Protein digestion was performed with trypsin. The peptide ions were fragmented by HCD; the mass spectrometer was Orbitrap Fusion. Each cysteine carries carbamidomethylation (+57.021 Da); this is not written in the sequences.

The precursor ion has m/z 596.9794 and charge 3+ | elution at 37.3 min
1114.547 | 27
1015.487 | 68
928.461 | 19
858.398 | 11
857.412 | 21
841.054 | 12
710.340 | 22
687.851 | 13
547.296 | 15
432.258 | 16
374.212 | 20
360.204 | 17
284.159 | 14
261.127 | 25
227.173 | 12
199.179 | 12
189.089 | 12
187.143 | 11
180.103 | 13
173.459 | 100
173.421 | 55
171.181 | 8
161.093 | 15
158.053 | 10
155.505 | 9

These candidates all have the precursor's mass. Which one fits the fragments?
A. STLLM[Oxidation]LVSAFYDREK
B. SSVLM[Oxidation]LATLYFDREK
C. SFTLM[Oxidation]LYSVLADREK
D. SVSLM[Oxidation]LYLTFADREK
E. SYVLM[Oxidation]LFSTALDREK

A. Matched b and y fragment ions: 8 for A, 2 for B, 1 for C, 1 for D and 1 for E.

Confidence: near certain
Annotation: 1015.49 [y_8]; 1114.55 [y_9]; 261.13 [internal LM[Oxidation]]; 710.34 [y_5]; 857.41 [y_6]; 374.21 [internal LLM[Oxidation]]; 928.46 [y_7]; 432.26 [y_3]; 161.09 [a_2]; 284.16 [b_3-H2O]; 687.85 [y_11^2]; 189.09 [b_2]